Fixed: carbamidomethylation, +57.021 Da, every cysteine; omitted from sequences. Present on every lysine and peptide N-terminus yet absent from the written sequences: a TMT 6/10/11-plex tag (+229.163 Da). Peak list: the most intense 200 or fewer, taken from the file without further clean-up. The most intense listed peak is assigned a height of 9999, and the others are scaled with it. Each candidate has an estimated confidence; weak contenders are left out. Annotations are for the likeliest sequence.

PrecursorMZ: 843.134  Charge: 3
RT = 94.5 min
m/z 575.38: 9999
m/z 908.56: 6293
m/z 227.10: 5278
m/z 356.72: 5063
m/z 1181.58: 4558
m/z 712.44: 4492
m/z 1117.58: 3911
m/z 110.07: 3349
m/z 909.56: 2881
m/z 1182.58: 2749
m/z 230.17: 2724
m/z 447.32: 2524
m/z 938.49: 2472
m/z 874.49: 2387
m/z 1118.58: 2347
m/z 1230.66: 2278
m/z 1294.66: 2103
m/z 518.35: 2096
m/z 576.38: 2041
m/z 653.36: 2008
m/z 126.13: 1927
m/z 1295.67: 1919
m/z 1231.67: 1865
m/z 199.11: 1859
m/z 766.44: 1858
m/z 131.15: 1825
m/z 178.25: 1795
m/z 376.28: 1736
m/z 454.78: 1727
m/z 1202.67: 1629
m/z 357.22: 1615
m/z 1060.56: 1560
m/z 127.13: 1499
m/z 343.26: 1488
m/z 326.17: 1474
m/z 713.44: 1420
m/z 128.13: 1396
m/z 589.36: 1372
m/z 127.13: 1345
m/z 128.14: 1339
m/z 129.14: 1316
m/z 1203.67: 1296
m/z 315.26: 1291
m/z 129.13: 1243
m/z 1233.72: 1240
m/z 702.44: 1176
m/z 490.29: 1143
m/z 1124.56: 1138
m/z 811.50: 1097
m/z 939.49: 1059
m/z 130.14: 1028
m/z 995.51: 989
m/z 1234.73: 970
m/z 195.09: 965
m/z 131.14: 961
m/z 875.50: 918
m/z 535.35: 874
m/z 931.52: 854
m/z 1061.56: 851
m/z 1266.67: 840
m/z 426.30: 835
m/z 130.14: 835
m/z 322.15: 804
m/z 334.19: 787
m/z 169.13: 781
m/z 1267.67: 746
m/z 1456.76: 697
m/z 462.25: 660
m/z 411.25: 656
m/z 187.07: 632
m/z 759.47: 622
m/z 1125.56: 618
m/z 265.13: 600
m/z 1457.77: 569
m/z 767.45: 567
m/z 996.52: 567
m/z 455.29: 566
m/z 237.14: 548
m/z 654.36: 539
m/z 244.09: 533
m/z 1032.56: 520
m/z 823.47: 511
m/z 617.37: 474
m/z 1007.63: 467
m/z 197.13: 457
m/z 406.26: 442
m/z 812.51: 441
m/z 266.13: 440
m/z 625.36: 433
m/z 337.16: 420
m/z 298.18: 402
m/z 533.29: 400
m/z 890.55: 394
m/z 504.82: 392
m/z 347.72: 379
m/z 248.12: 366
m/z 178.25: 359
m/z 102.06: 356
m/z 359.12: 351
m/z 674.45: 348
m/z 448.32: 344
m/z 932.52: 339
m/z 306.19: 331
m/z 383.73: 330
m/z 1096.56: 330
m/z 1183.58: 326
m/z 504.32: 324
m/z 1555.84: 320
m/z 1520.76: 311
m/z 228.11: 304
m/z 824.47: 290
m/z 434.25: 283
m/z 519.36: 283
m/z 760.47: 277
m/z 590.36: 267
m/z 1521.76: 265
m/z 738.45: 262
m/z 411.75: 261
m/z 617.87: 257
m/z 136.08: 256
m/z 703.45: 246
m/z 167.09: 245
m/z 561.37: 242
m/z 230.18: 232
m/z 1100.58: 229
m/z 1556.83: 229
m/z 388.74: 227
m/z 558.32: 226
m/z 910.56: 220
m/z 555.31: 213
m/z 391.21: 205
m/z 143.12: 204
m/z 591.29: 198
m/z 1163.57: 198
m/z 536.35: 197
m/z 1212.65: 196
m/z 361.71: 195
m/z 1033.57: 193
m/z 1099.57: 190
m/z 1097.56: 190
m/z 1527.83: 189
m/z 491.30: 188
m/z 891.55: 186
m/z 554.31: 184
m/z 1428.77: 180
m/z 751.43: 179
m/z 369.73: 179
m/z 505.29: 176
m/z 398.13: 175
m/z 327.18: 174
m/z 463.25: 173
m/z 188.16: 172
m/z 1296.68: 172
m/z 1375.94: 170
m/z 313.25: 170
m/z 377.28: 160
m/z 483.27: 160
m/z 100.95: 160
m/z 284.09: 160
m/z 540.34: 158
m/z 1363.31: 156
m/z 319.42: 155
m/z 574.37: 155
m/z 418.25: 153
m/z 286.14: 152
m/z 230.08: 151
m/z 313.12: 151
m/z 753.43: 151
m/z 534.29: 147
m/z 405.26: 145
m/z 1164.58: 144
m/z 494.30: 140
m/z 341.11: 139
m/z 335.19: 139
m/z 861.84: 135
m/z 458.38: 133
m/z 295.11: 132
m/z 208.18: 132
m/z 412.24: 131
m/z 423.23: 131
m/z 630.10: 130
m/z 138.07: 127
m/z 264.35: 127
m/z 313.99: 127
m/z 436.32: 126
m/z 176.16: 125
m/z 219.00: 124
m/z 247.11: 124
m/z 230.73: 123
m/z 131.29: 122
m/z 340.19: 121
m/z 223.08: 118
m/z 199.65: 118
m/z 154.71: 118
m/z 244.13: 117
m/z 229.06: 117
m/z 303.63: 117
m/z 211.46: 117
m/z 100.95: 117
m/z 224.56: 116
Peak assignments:
y1 +K 376.28
y2 +A 447.32
y3 +A 518.35
y4 +G 575.38
y5 +H 712.44
y5^2 356.72
y6 +V 811.50
y6^2 406.26
y7 +P 908.56
y7^2 454.78
y8 +V 1007.63
y8^2 504.32
y10 +PE 1233.72
y10^2 617.37
b1 +I 343.26
b2 +M(ox) 490.29
b3 +Y 653.36
b4 +L 766.44
b5 +G 823.47
b6 +D 938.49
b7 +G 995.51
b8 +E 1124.56
b9 +G 1181.58
b10 +L 1294.66
b12 +PE 1520.76
b2-64 426.30
b3-64 589.36
b4-64 702.44
b5-64 759.47
b6-64 874.49
b7-64 931.52
b8-64 1060.56
b9-64 1117.58
b9-18 1163.57
b10-64 1230.66
b12-64 1456.76
b13-64 1555.84
a1 315.26
a3 625.36
a4 738.45
a8 1096.56
a10 1266.67
internal HG-28 167.09
internal VP-28 169.13
internal GE 187.07
internal HG 195.09
internal VP 197.13
internal PE-28 199.11
internal PE 227.10
internal GDG 230.08
internal VH 237.14
internal GEG 244.09
internal HGA 266.13
internal LGD 286.14
internal PEV 326.17
internal PVH 334.19
internal HGAA 337.16
internal LPE 340.19
internal GDGE 359.12
internal PVHG 391.21
internal PEVP 423.23
internal PVHGA 462.25
internal PVHGAA 533.29
immonium E 102.06
immonium H 110.07
immonium Y 136.08
cleaved tag 230.17
tag reporter 126.13
tag reporter 127.13
tag reporter 127.13
tag reporter 128.13
tag reporter 128.14
tag reporter 129.13
tag reporter 129.14
tag reporter 130.14
tag reporter 130.14
tag reporter 131.14
tag reporter 131.15
internal PE iso1 228.11
internal PEV iso1 327.18
internal PVH iso1 335.19
y5^2 iso1 357.22
y1 iso1 377.28
y2 iso1 448.32
y7^2 iso1 455.29
internal PVHGA iso1 463.25
b2 iso1 491.30
y8^2 iso1 504.82
y3 iso1 519.36
internal PVHGAA iso1 534.29
y4 iso1 576.38
b3-64 iso1 590.36
y10^2 iso1 617.87
b3 iso1 654.36
b4-64 iso1 703.45
y5 iso1 713.44
b5-64 iso1 760.47
b4 iso1 767.45
y6 iso1 812.51
b5 iso1 824.47
b6-64 iso1 875.50
y7 iso1 909.56
y7 iso2 910.56
b7-64 iso1 932.52
b6 iso1 939.49
b7 iso1 996.52
b8-64 iso1 1061.56
a8 iso1 1097.56
b9-64 iso1 1118.58
b8 iso1 1125.56
b9 iso1 1182.58
b9 iso2 1183.58
b10-64 iso1 1231.67
y10 iso1 1234.73
a10 iso1 1267.67
b10 iso1 1295.67
b10 iso2 1296.68
b12-64 iso1 1457.77
b12 iso1 1521.76
b13-64 iso1 1556.83
Candidates, best first:
- IM(ox)YLGDGEGLPEVPVHGAAK (0.99)
PTMs: oxidation on M2
Calculated monoisotopic mass: 2526.3558 Da
Explained intensity: 87%
Backbone bonds with an ion: 18 of 19
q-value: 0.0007
Protein match: NADH-quinone oxidoreductase subunit N (nuoN, B8FRJ7)
Neutral mass: 2526.380 Da
Order not shown by the fragments: P11-E12

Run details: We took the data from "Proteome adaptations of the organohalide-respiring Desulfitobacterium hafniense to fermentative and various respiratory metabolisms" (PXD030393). Organism: Desulfitobacterium hafniense DCB-2. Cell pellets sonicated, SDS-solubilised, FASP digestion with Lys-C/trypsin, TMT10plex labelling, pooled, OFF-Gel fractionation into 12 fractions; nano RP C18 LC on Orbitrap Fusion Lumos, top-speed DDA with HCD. Sample conditions: strain: DCB-2; material: cells; extract: OFF-Gel peptide fraction; fraction: 03. The enzyme used for digestion was trypsin. Which instrument and fragmentation? Orbitrap Fusion Lumos and HCD.